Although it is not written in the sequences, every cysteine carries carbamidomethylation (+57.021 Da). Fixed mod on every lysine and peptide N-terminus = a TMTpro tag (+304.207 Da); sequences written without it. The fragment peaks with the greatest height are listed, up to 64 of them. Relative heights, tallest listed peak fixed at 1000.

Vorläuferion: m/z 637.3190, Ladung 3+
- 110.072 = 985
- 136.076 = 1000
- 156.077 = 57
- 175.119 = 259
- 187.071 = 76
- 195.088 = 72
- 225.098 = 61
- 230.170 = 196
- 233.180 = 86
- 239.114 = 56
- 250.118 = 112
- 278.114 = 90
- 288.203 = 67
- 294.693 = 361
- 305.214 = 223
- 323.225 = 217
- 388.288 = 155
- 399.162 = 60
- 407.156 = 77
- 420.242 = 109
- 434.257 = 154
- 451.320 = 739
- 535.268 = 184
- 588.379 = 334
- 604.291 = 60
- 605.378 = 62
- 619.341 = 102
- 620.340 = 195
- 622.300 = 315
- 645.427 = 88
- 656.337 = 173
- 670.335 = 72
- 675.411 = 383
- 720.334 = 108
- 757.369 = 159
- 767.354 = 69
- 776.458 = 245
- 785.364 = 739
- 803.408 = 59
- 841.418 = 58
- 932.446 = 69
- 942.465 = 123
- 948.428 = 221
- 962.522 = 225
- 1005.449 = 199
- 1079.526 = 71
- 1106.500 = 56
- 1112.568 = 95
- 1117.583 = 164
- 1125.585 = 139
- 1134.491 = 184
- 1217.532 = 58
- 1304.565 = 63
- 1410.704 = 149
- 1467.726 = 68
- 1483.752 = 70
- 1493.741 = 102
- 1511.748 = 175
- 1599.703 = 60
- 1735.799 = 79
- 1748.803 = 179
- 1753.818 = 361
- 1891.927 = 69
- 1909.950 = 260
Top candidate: DDSYYGETSHK (confidence 0.99)
Chemical formula: C71[13C]14H126N16[15N]4O29
Calculated monoisotopic mass: 1908.9351 Da
Precursor error: +0.1 ppm
Explained intensity: 63%
Bonds covered: 10 of 10
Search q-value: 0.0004
Source protein: Matrin-3 (MATR3, A0A9F2QXG2)
Residues: 231-241
What each peak is: imm H (110.072); imm Y (136.076); internal GE (187.071); internal SH (225.098); y(2)++ (294.693); cleaved tag (305.214); b(1) (420.242); y(1) (451.320); b(2) (535.268); y(2) (588.379); b(3)-H2O (604.291); b(3) (622.300); y(3) (675.411); a(4) (757.369); b(4)-H2O (767.354); y(4) (776.458); b(4) (785.364); b(5) (948.428); y(6) (962.522); b(6) (1005.449); a(7) (1106.500); y(7) (1125.585); b(7) (1134.491); b(8)-H2O (1217.532); b(9)-H2O (1304.565); precursor (1909.950)

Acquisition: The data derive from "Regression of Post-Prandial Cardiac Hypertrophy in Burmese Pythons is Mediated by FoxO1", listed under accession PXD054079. Source species: Python bivittatus. The sample: material: heart ventricle tissue; mixed: pooled feeding timepoints (TMT multiplex). Digest: trypsin. Source instrument: Q Exactive HF-X. The peak lists were processed by MaxQuant, which moves fragments of known charge to their 1+ m/z.